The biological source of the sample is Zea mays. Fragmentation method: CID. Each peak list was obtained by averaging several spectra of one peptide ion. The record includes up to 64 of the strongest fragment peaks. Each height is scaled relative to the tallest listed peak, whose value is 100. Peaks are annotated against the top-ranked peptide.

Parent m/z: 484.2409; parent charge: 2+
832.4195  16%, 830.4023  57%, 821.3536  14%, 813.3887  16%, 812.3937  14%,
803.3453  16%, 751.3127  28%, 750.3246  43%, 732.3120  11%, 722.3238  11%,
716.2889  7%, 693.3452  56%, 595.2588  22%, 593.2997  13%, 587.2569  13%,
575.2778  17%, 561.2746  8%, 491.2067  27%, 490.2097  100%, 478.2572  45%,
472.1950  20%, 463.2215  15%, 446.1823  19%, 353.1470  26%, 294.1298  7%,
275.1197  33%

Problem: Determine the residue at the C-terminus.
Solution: K, lysine.

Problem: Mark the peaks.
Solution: {"478.2572": "y4", "693.3452": "y6 +TN", "830.4023": "y7 +H", "275.1197": "b2 +HH", "490.2097": "b4 +TN", "587.2569": "b5 +P", "294.1298": "b5(2+)", "750.3246": "b6 +Y", "821.3536": "b7 +A", "575.2778": "y5-NH3", "812.3937": "y7-H2O", "472.1950": "b4-H2O", "732.3120": "b6-H2O", "803.3453": "b7-H2O", "722.3238": "a6", "353.1470": "internal HTN", "491.2067": "b4+i"}

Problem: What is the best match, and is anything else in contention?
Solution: HHTNPYAK (very strong, 99%)

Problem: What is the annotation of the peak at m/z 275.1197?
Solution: The ion b2 accounts for m/z 275.1197: the first 2 residues (HH), charge 1+.

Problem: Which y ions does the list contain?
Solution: y4, y6 and y7.

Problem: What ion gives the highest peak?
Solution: m/z 490.2097 is identified as b4, representing the first 4 residues (HHTN), charge 1+.